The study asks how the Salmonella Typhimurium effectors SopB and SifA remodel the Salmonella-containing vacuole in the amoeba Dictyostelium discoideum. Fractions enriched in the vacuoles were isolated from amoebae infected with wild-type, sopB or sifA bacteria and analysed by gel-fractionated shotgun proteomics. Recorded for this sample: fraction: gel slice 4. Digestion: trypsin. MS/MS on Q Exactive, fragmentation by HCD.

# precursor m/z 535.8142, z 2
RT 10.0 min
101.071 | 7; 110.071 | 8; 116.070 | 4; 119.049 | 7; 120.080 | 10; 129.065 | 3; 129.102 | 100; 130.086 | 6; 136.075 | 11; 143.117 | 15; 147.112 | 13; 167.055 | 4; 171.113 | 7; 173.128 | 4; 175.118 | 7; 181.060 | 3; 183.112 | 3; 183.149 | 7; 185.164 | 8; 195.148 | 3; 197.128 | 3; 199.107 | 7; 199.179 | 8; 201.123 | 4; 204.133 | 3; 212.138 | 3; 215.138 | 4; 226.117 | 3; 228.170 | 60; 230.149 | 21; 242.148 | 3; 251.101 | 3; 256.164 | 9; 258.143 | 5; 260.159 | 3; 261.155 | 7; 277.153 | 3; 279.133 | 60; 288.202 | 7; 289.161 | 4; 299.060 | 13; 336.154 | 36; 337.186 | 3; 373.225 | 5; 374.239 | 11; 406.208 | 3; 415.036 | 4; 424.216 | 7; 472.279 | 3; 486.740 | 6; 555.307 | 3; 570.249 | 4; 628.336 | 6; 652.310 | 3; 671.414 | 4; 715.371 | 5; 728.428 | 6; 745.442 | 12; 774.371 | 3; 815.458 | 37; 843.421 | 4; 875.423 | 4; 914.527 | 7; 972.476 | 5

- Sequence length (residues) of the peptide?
  10 amino acid residues.

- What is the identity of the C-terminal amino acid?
  Residue: lysine (K).

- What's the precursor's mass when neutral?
  1069.614 Da, the result of (m/z minus 1.00728) times 2.

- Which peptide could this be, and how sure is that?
  1. [Carbamidomethyl]-VVSGPSILNK (90%)

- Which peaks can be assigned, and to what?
  129.102 a1
228.170 a2
815.458 y8
147.112 y1
374.239 y3
256.164 b2
261.155 y2
914.527 y9
728.428 y7
130.086 y1-NH3
201.123 internal SI
173.128 internal SI-CO
183.112 internal SI-H2O

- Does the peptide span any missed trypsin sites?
  No, none.

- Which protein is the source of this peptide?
  Vesicle-fusing ATPase (nsfA, Q75JI3, Dictyostelium discoideum), residues 288 to 297.

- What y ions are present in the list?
  y1, y2, y3, y7, y8 and y9.